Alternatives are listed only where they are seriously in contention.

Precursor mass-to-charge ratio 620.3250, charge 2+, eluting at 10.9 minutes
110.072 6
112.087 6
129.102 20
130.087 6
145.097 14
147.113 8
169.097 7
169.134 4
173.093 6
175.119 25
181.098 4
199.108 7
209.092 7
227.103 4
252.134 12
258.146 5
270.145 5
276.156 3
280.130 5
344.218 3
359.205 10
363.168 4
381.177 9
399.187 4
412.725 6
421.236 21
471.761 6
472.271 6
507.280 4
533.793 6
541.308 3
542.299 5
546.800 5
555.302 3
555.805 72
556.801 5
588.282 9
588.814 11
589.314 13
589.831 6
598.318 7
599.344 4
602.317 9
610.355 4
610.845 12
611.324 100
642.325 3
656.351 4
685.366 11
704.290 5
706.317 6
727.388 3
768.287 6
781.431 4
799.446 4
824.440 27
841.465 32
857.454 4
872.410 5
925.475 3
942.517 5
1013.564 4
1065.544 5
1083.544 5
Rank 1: EPATPATGRPSR
Chance of being right: 0.99
Formula: C51H86N18O18; Calculated mass: 1238.6367 Da; Error: -1.0 ppm; Share of listed intensity explained: 65%; Bond coverage: 6 of 11; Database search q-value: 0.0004; Precursor neutral mass: 1238.635 Da
Fragment annotation: 175.119 -> y1 | 359.205 -> y3 | 841.465 -> y8 | 421.236 -> y8++ | 942.517 -> y9 | 471.761 -> y9++ | 1013.564 -> y10 | 507.280 -> y10++ | 555.805 -> y11++ | 227.103 -> b2 | 399.187 -> b4 | 1065.544 -> b11 | 555.302 -> y5-NH3 | 656.351 -> y6-NH3 | 727.388 -> y7-NH3 | 824.440 -> y8-NH3 | 412.725 -> y8-NH3++ | 925.475 -> y9-NH3 | 546.800 -> y11-H2O++ | 209.092 -> b2-H2O | 280.130 -> b3-H2O | 381.177 -> b4-H2O | 199.108 -> a2 | 270.145 -> a3 | 611.324 -> prec-H2O++ | 145.097 -> AT-CO internal | 169.097 -> PA internal | 173.093 -> AT internal | 112.087 -> immonium R-NH3

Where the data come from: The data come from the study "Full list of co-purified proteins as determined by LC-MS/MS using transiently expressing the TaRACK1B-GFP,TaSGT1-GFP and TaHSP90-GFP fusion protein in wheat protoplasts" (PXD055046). This one is from Triticum aestivum. Conditions of this sample: material: protoplasts; genotype: transient expression of TaSGT1-GFP; treatment: bait TaSGT1-GFP; time: 16 h after transfection; extract: immunoprecipitation eluate. The proteins were cleaved with trypsin. Fragmentation mode: HCD.